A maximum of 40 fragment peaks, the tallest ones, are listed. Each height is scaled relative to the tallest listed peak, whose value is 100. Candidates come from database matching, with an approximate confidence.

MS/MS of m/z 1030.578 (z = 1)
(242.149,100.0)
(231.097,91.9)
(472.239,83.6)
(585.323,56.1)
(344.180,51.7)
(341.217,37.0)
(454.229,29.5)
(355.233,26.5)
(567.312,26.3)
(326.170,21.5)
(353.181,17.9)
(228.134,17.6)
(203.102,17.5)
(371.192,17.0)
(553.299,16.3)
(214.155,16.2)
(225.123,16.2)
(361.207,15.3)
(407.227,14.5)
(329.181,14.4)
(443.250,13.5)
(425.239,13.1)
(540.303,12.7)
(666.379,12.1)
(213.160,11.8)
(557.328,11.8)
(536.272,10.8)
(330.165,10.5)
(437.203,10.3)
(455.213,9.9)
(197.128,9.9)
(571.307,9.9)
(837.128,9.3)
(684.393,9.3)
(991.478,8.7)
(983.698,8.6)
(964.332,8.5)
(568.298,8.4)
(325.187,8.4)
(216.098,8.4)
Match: TEIQLVQSL, 0.99
Elemental formula: C45H79N11O16
Calculated monoisotopic mass: 1029.5706 Da
Share of listed intensity explained: 76%
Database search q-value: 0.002
Measured neutral mass: 1029.571 Da
Order taken from the database: T1-E2, Q7-L9
Peak annotations:
  242.149 internal IQ
  231.097 b2
  472.239 b4
  585.323 b5
  344.180 b3
  341.217 internal QLV
  454.229 b4-H2O
  355.233 internal IQL
  567.312 b5-H2O
  353.181 internal EIQ-H2O
  228.134 internal VQ
  203.102 a2
  371.192 internal EIQ
  214.155 internal IQ-CO
  329.181 y3-H2O
  666.379 b6-H2O
  213.160 internal LV
  557.328 a5
  455.213 b4-NH3
  684.393 b6
  568.298 b5-NH3
  216.098 internal QS

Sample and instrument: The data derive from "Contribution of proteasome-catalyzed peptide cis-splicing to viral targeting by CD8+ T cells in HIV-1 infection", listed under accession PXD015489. Material from Homo sapiens was analysed. The study asks whether proteasome-catalyzed peptide cis-splicing generates HLA class I-bound HIV-1 epitopes on infected cells. HLA-I peptides were immunoprecipitated from HIV-1-infected and uninfected human cell lines (C8166 T cells and CD4.221 single HLA allele transfectants) and sequenced de novo by LC-MS/MS to find spliced viral peptides. The sample: strain: C8166; material: T cell line cells; treatment: HIV-1 IIIB infection; extract: HLA class I-bound peptides (W6/32 immunoprecipitation). Enzyme: none (no digestion step). Measurements were performed with Orbitrap Fusion Lumos as the instrument.